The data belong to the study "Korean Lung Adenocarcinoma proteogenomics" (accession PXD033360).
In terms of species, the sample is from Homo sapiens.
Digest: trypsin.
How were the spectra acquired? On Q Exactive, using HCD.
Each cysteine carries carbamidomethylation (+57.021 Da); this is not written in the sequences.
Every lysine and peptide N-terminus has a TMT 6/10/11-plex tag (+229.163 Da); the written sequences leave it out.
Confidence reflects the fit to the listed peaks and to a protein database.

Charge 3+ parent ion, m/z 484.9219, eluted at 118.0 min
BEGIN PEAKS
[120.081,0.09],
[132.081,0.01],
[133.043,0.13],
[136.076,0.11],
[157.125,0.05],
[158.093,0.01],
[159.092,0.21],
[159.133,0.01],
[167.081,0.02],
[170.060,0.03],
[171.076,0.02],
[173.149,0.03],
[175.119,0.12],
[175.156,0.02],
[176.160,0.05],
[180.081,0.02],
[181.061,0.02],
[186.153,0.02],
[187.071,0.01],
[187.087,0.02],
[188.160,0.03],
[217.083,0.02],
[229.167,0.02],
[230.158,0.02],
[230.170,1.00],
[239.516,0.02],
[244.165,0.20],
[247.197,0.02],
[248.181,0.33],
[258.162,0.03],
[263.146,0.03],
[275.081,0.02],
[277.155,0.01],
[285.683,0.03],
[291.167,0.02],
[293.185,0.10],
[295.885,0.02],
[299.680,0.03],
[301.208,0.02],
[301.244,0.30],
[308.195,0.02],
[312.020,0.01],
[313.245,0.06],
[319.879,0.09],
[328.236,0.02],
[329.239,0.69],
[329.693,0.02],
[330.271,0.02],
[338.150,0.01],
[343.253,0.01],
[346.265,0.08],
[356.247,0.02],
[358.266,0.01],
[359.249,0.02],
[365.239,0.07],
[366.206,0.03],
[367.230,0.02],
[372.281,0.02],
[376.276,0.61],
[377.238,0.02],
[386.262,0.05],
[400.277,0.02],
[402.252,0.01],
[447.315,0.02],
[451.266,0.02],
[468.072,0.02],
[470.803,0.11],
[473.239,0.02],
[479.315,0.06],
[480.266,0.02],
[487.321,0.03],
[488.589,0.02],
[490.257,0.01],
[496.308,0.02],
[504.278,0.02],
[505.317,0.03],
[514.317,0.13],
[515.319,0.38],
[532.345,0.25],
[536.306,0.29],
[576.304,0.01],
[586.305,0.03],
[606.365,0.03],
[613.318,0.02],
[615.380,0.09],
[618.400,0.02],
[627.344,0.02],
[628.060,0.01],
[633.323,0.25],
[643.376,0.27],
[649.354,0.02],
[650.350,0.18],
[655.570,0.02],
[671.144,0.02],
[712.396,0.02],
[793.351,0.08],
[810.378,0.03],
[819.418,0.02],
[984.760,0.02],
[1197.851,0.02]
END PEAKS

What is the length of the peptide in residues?
Peptide length = 7 residues.

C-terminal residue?
Lysine, K.

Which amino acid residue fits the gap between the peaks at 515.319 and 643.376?
The residue mass of glutamine (Q) is 128.059, which matches the gap of 128.057.

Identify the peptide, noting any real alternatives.
VWQCNCK
Match confidence: firm
Other candidates: none

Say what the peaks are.
| m/z | ion |
|---|---|
| 133.043 | immonium C(cam) |
| 159.092 | immonium W |
| 230.170 | tag ion |
| 275.081 | CN internal |
| 301.244 | a_1 |
| 329.239 | b_1 |
| 358.266 | y_1-H2O |
| 359.249 | y_1-NH3 |
| 376.276 | y_1 |
| 487.321 | a_2 |
| 515.319 | b_2 |
| 536.306 | y_2 |
| 615.380 | a_3 |
| 633.323 | y_3-NH3 |
| 643.376 | b_3 |
| 650.350 | y_3 |
| 793.351 | y_4-NH3 |
| 810.378 | y_4 |

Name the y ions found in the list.
y1, y2, y3 and y4.

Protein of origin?
Protein Wnt-7b (WNT7B, P56706), residues 321 to 327 (other genes whose proteins hold it: 1).